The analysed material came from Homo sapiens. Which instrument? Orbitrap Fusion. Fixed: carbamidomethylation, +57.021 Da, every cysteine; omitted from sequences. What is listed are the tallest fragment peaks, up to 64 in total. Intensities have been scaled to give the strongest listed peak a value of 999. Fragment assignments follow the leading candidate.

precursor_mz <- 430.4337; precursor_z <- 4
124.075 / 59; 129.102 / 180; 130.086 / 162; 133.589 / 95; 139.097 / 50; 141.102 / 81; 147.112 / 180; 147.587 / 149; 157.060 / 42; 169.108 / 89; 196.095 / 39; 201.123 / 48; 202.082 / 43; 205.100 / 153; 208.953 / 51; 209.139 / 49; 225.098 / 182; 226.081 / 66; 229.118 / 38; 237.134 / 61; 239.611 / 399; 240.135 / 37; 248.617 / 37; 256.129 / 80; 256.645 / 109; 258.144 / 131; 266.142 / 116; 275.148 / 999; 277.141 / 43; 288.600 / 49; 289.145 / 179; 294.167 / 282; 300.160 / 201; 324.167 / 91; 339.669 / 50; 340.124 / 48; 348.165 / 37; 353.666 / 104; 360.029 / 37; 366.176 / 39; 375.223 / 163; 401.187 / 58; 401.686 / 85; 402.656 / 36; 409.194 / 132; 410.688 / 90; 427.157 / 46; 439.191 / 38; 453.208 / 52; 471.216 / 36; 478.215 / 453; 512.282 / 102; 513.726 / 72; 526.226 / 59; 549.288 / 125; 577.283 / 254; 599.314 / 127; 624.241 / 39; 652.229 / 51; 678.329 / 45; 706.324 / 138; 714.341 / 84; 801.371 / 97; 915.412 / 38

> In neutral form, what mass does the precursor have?
1717.706 Da, found by subtracting 1.00728 from the m/z and multiplying the difference by 4.

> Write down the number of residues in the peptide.
14 residues.

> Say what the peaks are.
ion	m/z
y1 +K	147.112
y3 +VE	375.223
y4 +H	512.282
y4(2+)	256.645
y5 +S	599.314
y5(2+)	300.160
y6 +D	714.341
y7 +S	801.371
y7(2+)	401.187
y8 +N	915.412
b2 +RH	294.167
b2(2+)	147.587
b3 +D	409.194
b3(2+)	205.100
b4(2+) +S[+79.9663]	288.600
b6(2+) +VE	402.656
y1-H2O	129.102
y1-NH3	130.086
y2-H2O	258.144
y9-H2O(2+)	513.726
b2-NH3	277.141
b3-H2O(2+)	196.095
b4-H3PO4	478.215
b4-H3PO4(2+)	239.611
b5-H3PO4	577.283
b5-H3PO4(2+)	289.145
b6-H3PO4	706.324
b6-H3PO4(2+)	353.666
b7-H3PO4(2+)	410.688
VE-CO internal	201.123
NS internal	202.082
HV-CO internal	209.139
SH internal	225.098
VE internal	229.118
HV internal	237.134
SHV internal	324.167
DSH internal	340.124
HVE-H2O internal	348.165
HVE internal	366.176
SDSH internal	427.157
DSHV internal	439.191
SHVE internal	453.208

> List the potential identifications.
RHDS[+79.9663]VENSDSHVEK, probability 0.99

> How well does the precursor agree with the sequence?
Calculated m/z: 430.4337; error: 0.0 ppm.